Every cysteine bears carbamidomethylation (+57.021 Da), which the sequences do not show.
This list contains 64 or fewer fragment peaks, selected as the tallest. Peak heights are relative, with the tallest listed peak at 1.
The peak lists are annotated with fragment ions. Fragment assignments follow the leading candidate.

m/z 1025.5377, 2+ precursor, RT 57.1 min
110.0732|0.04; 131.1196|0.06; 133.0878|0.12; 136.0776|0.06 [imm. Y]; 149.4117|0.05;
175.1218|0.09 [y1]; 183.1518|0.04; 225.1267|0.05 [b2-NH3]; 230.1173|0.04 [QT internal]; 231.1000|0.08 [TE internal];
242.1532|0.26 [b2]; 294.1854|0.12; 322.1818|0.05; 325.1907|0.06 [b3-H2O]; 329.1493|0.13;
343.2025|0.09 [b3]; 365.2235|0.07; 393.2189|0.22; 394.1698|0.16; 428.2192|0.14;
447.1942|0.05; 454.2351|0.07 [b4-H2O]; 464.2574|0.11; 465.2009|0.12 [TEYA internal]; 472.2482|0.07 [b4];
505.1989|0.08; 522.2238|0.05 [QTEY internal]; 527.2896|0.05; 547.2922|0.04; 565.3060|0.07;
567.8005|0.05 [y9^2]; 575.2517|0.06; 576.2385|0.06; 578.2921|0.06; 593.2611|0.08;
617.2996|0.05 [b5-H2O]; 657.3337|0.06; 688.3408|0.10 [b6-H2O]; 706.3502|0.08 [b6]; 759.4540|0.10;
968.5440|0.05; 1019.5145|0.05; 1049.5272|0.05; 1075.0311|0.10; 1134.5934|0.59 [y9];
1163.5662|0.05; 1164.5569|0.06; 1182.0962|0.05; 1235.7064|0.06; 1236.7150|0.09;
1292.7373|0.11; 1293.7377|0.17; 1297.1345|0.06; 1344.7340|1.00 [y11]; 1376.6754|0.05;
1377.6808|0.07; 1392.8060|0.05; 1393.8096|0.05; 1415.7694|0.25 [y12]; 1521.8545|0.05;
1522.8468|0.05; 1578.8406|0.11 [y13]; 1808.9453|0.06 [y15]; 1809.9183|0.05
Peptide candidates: {"IQTEYAPIPYDLTELQR": 0.90}
Formula: C93H144N22O30; Calculated mass: 2049.0419 Da; Mass error: +9.3 ppm; Share of listed intensity explained: 50%; Cleavages seen: 7 of 16; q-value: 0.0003; Species: Carnobacterium divergens; Precursor neutral mass: 2049.061 Da

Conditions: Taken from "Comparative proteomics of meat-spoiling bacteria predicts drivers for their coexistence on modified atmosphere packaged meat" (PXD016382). The proteins underwent trypsin digestion. Instrument: Q Exactive HF-X; fragmentation: HCD.